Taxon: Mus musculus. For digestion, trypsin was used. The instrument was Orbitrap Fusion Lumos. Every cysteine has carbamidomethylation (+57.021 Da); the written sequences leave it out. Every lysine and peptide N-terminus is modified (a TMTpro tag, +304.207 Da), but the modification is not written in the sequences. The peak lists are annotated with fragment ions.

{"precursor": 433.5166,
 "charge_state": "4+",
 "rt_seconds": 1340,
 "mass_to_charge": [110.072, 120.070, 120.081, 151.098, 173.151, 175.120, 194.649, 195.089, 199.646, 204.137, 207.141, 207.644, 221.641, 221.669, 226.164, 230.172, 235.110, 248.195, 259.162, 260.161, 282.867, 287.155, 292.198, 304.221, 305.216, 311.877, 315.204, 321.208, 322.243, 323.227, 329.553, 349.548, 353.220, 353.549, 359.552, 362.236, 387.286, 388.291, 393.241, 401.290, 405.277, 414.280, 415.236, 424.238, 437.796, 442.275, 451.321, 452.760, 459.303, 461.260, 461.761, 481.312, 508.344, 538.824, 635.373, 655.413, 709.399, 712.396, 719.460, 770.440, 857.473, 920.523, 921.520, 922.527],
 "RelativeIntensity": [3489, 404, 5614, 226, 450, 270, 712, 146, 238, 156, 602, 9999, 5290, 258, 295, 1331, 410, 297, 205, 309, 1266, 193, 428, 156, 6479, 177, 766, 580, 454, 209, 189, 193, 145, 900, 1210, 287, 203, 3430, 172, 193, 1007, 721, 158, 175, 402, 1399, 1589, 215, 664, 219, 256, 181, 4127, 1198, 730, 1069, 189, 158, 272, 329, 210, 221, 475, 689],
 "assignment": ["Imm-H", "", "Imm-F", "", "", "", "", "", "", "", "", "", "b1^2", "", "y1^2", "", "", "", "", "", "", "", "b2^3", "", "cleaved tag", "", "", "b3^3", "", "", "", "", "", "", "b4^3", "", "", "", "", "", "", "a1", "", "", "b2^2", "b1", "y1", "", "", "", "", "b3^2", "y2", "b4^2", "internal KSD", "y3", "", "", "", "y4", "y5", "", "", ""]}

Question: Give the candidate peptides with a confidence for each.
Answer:
- HKSDFGK: confident, 99%